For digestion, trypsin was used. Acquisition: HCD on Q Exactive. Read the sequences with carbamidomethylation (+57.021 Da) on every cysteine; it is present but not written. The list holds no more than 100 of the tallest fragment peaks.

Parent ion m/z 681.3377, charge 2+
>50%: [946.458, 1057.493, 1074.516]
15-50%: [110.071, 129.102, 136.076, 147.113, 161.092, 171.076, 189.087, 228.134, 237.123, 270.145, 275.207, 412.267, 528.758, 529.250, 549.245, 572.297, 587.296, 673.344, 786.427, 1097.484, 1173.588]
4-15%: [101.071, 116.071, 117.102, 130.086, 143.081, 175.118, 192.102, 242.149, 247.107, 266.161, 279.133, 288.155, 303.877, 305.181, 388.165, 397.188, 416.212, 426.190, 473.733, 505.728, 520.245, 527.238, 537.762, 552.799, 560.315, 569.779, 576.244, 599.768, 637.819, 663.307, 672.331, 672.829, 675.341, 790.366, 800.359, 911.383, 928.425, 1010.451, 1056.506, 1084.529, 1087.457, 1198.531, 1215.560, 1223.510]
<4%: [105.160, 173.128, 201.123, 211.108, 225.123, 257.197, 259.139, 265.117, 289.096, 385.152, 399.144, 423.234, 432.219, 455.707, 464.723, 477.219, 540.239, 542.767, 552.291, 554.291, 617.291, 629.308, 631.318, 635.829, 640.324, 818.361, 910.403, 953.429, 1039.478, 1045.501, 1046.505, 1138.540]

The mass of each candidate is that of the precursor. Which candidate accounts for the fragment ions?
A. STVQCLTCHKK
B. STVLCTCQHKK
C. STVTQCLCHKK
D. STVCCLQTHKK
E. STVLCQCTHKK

A, which is STVQCLTCHKK.

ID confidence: almost certain, 99%
Ion assignments:
946.458,y7
1074.516,y8
1057.493,y8-NH3
270.145,b3-H2O
189.087,b2
529.250,y8-NH3^2+
786.427,y6
673.344,y5
587.296,y9^2+
129.102,y1-H2O
228.134,VQ internal
1173.588,y9
572.297,y4
171.076,b2-H2O
161.092,a2
528.758,y8-H2O^2+
412.267,y3
275.207,y2
110.071,immonium H
147.113,y1
599.768,b10-NH3^2+
637.819,y10^2+
537.762,y8^2+
1056.506,y8-H2O
101.071,immonium Q
672.829,parent-NH3^2+
266.161,HK internal
416.212,b4
527.238,TCHK internal
130.086,y1-NH3
672.331,parent-H2O^2+
473.733,y7^2+
1215.560,b10
1198.531,b10-NH3
388.165,VQC internal
288.155,b3
426.190,CHK internal
576.244,b5
1087.457,b9
464.723,y7-H2O^2+
289.096,QC internal
201.123,TV internal
173.128,TV-CO internal
629.308,y10-NH3^2+
257.197,y2-H2O
399.144,TCH internal